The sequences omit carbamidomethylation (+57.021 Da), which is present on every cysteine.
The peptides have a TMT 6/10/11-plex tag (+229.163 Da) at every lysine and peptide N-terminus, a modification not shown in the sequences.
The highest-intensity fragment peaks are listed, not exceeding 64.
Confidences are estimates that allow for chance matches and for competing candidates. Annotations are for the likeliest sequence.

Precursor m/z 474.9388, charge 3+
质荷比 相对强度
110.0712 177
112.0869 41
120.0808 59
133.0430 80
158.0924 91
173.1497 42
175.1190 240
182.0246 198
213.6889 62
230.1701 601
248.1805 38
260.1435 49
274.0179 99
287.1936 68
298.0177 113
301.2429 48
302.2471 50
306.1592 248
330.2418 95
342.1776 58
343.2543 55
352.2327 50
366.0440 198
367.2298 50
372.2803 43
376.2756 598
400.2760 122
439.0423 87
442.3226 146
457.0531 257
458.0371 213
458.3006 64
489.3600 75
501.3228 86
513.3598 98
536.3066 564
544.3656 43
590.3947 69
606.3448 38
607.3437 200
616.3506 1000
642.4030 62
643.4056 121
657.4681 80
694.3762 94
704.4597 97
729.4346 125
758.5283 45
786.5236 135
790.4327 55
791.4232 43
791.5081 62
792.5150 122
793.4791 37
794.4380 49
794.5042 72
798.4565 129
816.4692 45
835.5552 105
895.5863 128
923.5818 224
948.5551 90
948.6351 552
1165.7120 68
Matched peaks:
y1 +K	376.2756
y2 +C	536.3066
y3 +A	607.3437
y4 +S	694.3762
b1 +G	287.1936
b2 +L	400.2760
b3 +T	501.3228
b4 +D	616.3506
b5 +L	729.4346
b6 +S	816.4692
y2-NH3++	260.1435
y5-NH3	790.4327
b6-H2O	798.4565
a2	372.2803
Imm-C(cam)	133.0430
tag ion	230.1701
Ranking: {"GLTDLSACK": "99%"}
Modifications: only the fixed ones
Calculated monoisotopic mass: 1421.7954 Da
Mass error: -0.6 ppm
Cleavages seen: 8 of 8
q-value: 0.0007
Protein match: Nucleolar protein 56 (NOP56, O00567)
Protein positions: 135-143
Neutral mass: 1421.795 Da
Order not shown by the fragments: none

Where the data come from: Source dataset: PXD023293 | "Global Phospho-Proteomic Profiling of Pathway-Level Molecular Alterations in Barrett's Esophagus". The sample was obtained from Homo sapiens. Recorded for this sample: material: esophageal biopsy; multiplexed: Barrett's esophagus, paired adjacent normal and non-Barrett's control biopsies. Enzyme used for proteolysis: trypsin. Measurements were performed with Q Exactive HF-X as the instrument. Fragment peaks have been charge-reduced to 1+ wherever their charge could be determined.